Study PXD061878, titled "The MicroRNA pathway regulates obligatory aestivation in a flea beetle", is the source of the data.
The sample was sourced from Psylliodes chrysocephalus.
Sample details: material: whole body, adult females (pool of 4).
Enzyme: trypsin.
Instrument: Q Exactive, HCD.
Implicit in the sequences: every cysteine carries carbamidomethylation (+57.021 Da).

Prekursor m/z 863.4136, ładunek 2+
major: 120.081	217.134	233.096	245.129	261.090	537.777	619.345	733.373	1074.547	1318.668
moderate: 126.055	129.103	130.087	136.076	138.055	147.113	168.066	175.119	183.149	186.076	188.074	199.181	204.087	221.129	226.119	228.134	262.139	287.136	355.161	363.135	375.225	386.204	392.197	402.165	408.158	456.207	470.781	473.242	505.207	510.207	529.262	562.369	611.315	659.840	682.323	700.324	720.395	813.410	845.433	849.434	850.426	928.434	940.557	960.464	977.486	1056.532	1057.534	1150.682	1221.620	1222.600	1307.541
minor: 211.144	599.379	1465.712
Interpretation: MEFPFPQETPFIDK, confident, 99%
Molecular formula: C82H116N16O23S | Monoisotopic mass: 1724.8120 Da | Cleavages seen: 11 of 13 | Protein match: C2 domain-containing protein (PSYICH_LOCUS9511, A0A9P0CTH3) | Residues: 653-666 | Order not shown by the fragments: M1-E2, P10-F11
Fragment annotation: 147.113 [y(1)] | 262.139 [y(2)] | 375.225 [y(3)] | 619.345 [y(5)] | 720.395 [y(6)] | 849.434 [y(7)] | 977.486 [y(8)] | 1074.547 [y(9)] | 537.777 [y(9)^2] | 1221.620 [y(10)] | 611.315 [y(10)^2] | 1318.668 [y(11)] | 659.840 [y(11)^2] | 1465.712 [y(12)] | 733.373 [y(12)^2] | 261.090 [b(2)] | 408.158 [b(3)] | 505.207 [b(4)] | 129.103 [y(1)-H2O] | 130.087 [y(1)-NH3] | 960.464 [y(8)-NH3] | 1056.532 [y(9)-H2O] | 1057.534 [y(9)-NH3] | 529.262 [y(9)-NH3^2] | 233.096 [a(2)] | 217.134 [internal FP-CO] | 226.119 [internal PQ] | 245.129 [internal FP] | 355.161 [internal PQE] | 392.197 [internal FPF] | 456.207 [internal PQET] | 473.242 [internal PFID] | 120.081 [immonium F]